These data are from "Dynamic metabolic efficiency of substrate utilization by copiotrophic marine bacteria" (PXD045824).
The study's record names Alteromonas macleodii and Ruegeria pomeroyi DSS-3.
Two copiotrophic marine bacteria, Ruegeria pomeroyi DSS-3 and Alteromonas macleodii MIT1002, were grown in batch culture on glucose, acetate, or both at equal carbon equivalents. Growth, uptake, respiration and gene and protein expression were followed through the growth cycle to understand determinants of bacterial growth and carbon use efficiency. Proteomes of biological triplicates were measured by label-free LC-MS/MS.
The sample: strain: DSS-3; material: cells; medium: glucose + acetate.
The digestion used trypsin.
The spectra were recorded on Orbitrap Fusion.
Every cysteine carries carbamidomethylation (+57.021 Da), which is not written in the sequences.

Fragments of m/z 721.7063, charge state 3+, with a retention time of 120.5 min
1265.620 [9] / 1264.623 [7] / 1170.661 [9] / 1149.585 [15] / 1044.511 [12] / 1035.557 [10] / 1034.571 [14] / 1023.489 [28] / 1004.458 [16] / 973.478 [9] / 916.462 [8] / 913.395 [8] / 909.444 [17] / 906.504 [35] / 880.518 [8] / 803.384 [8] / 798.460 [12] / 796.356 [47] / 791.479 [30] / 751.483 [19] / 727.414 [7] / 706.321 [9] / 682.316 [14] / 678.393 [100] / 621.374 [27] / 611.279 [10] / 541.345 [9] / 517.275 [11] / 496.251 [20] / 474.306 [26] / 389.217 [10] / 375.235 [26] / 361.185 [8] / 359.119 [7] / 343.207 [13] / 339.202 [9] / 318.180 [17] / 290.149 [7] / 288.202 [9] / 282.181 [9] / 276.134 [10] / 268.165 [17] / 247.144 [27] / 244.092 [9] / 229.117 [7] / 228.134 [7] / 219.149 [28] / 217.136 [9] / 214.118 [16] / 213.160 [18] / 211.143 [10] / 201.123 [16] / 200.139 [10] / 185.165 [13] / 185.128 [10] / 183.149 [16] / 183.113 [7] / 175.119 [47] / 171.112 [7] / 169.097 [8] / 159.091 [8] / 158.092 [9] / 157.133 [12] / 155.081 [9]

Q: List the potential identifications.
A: VFAAAGPLATDDGADLGFVSLR
Confidence in the match: 99%

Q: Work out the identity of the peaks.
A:
y1 175.119
y2 288.202
y3 375.235
y4 474.306
y5 621.374
y6 678.393
y7 791.479
y8 906.504
y10 1034.571
y11 1149.585
y12 1264.623
b2 247.144
b3 318.180
b4 389.217
b6 517.275
b8 727.414
b9 798.460
y1-NH3 158.092
a2 219.149
GP internal 155.081
LA-CO internal 157.133
LG internal 171.112
SL-H2O internal 183.113
PL-CO internal 183.149
LA internal 185.128
SL internal 201.123
PL internal 211.143
AAA internal 214.118
DL internal 229.117
DGA internal 244.092
GPL internal 268.165
PLA internal 282.181
FAA internal 290.149
AGPL internal 339.202
DDGA internal 359.119
FAAA internal 361.185
y12+i 1265.620

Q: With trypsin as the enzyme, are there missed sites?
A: No site was missed.